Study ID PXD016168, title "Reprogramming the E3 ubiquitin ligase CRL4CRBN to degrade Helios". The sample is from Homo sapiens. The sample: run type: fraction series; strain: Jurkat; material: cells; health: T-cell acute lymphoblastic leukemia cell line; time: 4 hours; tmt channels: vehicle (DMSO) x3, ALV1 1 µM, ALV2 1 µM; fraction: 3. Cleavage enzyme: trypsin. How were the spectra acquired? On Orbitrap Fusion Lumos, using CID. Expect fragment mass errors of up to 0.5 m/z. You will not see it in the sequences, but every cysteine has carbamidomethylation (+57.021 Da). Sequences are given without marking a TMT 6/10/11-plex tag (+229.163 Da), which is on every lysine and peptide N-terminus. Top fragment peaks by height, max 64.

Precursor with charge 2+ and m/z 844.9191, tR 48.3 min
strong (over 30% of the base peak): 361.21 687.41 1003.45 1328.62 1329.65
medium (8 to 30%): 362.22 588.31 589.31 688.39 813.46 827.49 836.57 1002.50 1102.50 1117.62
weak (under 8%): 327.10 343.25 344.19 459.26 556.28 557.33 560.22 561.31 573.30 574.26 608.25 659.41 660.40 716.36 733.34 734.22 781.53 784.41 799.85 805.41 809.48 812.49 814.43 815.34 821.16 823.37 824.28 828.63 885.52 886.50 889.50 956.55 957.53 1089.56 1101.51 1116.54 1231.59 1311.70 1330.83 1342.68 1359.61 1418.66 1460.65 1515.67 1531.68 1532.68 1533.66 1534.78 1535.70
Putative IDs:
1) TQEVPTACPDWR (confidence 0.99)
Modifications: only the fixed ones
Chemical formula: C70[13C]4H114N19[15N]O23S
Backbone bonds with an ion: 8 of 11
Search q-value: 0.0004
Source protein: Pericentrin (PCNT, O95613)
Position in protein: 2439-2450
Species: Homo sapiens
Marked peaks: y2 361.21, y4 573.30, y5 733.34, y8 1002.50, y9 1101.51, b2 459.26, b3 588.31, b4 687.41, b5 784.41, b6 885.52, b7 956.55, b8 1116.54, b10 1328.62, y2-18 343.25, y2-17 344.19, y4-17 556.28, y5-17 716.36, b10-17 1311.70, a3 560.22, a4 659.41, y2 M+1 362.22, b3 M+1 589.31, y5 M+1 734.22